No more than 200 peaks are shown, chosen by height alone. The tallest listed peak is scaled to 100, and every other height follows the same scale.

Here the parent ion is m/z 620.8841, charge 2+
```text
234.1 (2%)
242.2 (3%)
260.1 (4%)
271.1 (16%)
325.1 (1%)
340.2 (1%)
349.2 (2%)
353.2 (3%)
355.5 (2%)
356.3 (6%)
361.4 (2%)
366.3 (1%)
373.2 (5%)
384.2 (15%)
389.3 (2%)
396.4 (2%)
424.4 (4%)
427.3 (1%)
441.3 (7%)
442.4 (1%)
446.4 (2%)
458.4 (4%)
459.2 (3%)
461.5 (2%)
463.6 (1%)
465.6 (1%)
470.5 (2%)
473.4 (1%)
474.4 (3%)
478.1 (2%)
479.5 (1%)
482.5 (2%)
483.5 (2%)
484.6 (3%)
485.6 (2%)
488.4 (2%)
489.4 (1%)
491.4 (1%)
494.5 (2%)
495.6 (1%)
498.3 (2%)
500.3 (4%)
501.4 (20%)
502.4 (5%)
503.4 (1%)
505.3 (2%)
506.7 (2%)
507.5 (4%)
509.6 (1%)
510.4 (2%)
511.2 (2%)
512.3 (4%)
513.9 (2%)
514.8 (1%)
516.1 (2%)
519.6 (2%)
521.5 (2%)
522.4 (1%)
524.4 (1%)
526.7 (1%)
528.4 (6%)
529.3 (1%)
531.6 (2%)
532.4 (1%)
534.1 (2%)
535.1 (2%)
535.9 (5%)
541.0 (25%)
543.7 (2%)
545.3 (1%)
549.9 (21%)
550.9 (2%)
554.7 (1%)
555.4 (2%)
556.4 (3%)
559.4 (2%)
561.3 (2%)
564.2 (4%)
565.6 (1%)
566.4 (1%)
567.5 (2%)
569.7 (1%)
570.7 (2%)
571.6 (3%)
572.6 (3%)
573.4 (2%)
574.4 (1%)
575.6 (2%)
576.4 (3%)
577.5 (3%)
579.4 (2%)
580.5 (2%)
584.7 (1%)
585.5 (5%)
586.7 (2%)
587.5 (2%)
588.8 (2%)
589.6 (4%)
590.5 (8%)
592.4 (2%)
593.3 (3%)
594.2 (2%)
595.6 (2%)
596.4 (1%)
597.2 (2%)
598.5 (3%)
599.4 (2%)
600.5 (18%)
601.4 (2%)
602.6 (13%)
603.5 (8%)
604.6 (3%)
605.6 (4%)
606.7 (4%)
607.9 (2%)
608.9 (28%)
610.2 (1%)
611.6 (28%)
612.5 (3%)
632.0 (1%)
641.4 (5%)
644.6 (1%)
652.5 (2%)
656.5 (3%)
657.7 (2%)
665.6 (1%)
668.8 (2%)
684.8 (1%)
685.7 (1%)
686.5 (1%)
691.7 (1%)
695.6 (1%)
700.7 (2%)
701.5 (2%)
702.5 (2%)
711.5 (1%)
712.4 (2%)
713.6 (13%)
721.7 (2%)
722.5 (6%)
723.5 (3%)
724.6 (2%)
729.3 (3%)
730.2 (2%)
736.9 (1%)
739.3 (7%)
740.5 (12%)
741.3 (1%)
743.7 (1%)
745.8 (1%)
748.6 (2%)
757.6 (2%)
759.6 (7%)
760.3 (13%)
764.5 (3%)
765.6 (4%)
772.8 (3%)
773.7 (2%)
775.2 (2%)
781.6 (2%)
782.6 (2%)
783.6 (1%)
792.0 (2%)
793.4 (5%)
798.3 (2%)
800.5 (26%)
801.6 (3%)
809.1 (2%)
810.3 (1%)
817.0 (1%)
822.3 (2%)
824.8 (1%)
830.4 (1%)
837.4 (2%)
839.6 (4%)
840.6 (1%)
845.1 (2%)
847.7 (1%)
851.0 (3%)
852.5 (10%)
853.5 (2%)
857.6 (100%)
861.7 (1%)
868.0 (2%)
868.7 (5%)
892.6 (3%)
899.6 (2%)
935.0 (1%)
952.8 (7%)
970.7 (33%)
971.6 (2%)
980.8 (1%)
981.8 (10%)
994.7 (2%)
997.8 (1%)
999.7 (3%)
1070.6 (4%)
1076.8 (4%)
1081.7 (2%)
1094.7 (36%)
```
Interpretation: AAQIGSIVQLIK
Confidence: 99%
Order taken from the database: Q9-L10
Assigned peaks:
y(8) 857.6
b(11) 1094.7
y(9) 970.7
y(7) 800.5
y(10)-H2O^2+ 541.0
y(10)^2+ 549.9
y(4) 501.4
y(5) 600.5
b(3) 271.1
b(4) 384.2
y(6) 713.6
b(8) 740.5
b(10) 981.8
b(5) 441.3
b(6) 528.4
b(8)-H2O 722.5
b(7) 641.4
y(4) iso1 502.4
b(11)-H2O 1076.8
b(5)-NH3 424.4
y(7) iso1 801.6
y(2)-H2O 242.2
y(7)-H2O 782.6
b(6)-H2O 510.4
y(9) iso1 971.6
y(5) iso1 601.4
b(6) iso1 529.3
b(5) iso1 442.4
y(7)-H2O iso1 783.6
b(8) iso1 741.3

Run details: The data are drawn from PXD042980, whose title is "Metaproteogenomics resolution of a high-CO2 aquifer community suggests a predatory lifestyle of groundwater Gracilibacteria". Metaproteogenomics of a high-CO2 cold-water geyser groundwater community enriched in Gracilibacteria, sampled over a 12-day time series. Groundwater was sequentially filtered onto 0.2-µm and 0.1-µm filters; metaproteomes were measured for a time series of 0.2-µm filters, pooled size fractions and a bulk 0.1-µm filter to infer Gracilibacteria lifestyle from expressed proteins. Conditions of this sample: organism: groundwater microbial community; material: filtered groundwater biomass; setting: high-CO2 cold-water geyser groundwater; extract: SDS protein extract, in-gel tryptic digest. The digestion used trypsin. The measurements used LTQ Orbitrap Elite as the mass spectrometer and CID for fragmentation. Fragment masses are of low resolution, good to about 0.5 m/z.